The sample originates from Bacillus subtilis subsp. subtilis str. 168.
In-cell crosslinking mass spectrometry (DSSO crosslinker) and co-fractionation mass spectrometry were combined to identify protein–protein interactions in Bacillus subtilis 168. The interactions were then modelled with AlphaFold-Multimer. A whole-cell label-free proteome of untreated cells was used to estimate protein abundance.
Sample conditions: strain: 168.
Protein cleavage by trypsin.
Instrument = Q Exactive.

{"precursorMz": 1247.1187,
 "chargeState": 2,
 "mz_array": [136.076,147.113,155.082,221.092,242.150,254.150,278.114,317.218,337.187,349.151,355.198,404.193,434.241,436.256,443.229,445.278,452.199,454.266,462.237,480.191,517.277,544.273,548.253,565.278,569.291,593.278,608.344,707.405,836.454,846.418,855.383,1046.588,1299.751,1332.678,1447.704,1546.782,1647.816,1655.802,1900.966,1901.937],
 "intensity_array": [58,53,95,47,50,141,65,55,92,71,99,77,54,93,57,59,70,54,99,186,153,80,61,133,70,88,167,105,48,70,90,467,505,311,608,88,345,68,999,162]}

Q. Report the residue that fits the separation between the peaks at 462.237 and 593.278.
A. Observed difference: 131.041. Matching residue: methionine (M). Residue mass: 131.040.

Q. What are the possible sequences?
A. AIGYGMPGVTVN[+0.9840]GNDPLEVYQAVK [0.99]

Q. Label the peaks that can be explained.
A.
- 147.113: y1
- 317.218: y3
- 445.278: y4
- 608.344: y5
- 707.405: y6
- 836.454: y7
- 1046.588: y9
- 1332.678: y12
- 1447.704: y13
- 1546.782: y14
- 1647.816: y15
- 1900.966: y18
- 242.150: b3
- 462.237: b5
- 593.278: b6
- 846.418: b9
- 434.241: a5
- 565.278: a6
- 155.082: PG internal
- 221.092: GY internal
- 254.150: PGV internal
- 278.114: GYG internal
- 355.198: PGVT internal
- 454.266: PGVTV internal
- 569.291: PGVTVN[+0.9840] internal
- 136.076: imm(Y)

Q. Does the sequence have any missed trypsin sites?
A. None present.

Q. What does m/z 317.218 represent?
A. m/z 317.218 = y3; the last 3 residues (AVK), charge 1+.

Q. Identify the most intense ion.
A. The m/z 1900.966 peak is y18, meaning the last 18 residues (PGVTVNGNDPLEVYQAVK), charge 1+.

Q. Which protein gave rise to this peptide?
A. 2-oxoisovalerate dehydrogenase subunit alpha (bfmBAA, P37940), residues 204 to 227.